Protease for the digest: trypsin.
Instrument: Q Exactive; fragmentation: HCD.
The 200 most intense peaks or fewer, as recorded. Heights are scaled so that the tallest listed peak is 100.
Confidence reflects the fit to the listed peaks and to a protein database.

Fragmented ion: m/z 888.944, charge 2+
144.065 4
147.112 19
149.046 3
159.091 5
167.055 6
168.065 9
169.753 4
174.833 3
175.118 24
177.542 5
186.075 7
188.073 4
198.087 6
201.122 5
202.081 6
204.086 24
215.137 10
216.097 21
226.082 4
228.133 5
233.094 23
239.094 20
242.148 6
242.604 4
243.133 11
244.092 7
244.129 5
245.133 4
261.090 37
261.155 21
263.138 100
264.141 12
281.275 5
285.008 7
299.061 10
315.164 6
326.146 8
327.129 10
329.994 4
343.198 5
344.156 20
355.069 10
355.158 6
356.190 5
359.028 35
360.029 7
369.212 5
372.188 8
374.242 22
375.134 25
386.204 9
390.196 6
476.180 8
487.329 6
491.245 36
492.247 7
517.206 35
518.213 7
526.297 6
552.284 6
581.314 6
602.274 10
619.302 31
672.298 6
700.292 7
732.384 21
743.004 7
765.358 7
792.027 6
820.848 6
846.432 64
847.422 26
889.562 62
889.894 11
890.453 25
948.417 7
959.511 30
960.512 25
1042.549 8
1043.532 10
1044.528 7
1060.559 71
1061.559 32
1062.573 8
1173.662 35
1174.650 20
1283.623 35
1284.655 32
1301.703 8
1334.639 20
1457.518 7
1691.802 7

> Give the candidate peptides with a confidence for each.
MENTQLTLNLQTENK [0.99]

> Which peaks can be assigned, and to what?
y1	147.112
internal-NT-H2O	198.087
internal-LT	215.137
internal-NT	216.097
internal-EN-H2O	226.082
internal-LN	228.133
a2	233.094
internal-QL	242.148
internal-EN	244.092
y2-NH3	244.129
b2	261.090
y2	261.155
internal-NTQ-H2O	326.146
internal-TQL	343.198
internal-NTQ	344.156
internal-NLQ	356.190
y3-H2O	372.188
b3	375.134
y3	390.196
b4	476.180
y4	491.245
y4 13C	492.247
y5-NH3	602.274
y5	619.302
b6-NH3	700.292
y6	732.384
y7	846.432
y8	959.511
y8 13C	960.512
y9-H2O	1042.549
y9-NH3	1043.532
y9-NH3 13C	1044.528
y9	1060.559
y9 13C	1061.559
y11	1301.703

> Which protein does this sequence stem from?
E3 ubiquitin-protein ligase (Wwp2, A0ABK0LVG9), residues 114 to 128.

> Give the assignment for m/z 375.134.
Peak at m/z 375.134, assigned b3: the first 3 residues (MEN), charge 1+.

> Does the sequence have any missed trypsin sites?
No missed cleavages.

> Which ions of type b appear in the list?
b2, b3 and b4.